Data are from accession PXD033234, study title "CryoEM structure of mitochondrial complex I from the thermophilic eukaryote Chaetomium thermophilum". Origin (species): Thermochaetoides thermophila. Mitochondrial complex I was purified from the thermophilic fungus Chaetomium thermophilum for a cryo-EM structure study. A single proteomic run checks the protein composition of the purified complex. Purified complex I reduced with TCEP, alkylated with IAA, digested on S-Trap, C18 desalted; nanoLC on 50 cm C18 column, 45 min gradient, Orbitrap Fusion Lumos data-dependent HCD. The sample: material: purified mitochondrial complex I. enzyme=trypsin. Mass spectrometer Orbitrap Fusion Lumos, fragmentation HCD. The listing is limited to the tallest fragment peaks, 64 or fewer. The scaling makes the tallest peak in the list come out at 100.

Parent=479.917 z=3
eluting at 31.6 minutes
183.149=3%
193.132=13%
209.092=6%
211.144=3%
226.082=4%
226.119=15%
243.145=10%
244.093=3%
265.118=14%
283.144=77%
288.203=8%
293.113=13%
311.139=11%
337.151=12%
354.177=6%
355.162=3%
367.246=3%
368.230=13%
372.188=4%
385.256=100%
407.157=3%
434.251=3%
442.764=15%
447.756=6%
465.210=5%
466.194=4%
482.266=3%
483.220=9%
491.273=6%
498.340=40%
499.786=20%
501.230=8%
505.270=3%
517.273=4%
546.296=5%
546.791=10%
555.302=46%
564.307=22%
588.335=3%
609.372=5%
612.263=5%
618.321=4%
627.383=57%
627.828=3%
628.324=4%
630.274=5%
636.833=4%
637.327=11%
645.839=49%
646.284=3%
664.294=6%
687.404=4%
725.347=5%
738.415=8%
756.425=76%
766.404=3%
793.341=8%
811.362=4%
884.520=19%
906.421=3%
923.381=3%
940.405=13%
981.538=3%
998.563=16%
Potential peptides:
1. FYENKEELPLR [99%]
PTMs: none
Monoisotopic mass: 1436.7300 Da
Intensity explained: 84%
Bond coverage: 9 of 10
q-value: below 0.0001
Protein: NADH dehydrogenase [ubiquinone] 1 alpha subcomplex subunit (CTHT_0027690, G0S775)
Protein positions: 161-171
Species: Chaetomium thermophilum
Precursor neutral mass: 1436.729 Da
Fragment assignments: int(LP-CO) (183.149) | y3^2 (193.132) | int(LP) (211.144) | int(EN-H2O) (226.082) | int(NK) (243.145) | int(EN) (244.093) | int(YE-CO) (265.118) | a2 (283.144) | y2 (288.203) | int(YE) (293.113) | b2 (311.139) | int(ENK-H2O) (354.177) | y3-H2O (367.246) | y3-NH3 (368.230) | int(ENK) (372.188) | y3 (385.256) | int(YEN) (407.157) | y7-NH3^2 (434.251) | y7^2 (442.764) | y8-NH3^2 (491.273) | y4 (498.340) | y8^2 (499.786) | int(ENKE) (501.230) | y9-H2O^2 (555.302) | y9^2 (564.307) | y5-H2O (609.372) | y5 (627.383) | y10-H2O^2 (636.833) | y10-NH3^2 (637.327) | y10^2 (645.839) | y6-H2O (738.415) | y6 (756.425) | b6 (811.362) | y7 (884.520) | b7-NH3 (923.381) | b7 (940.405) | y8-NH3 (981.538) | y8 (998.563)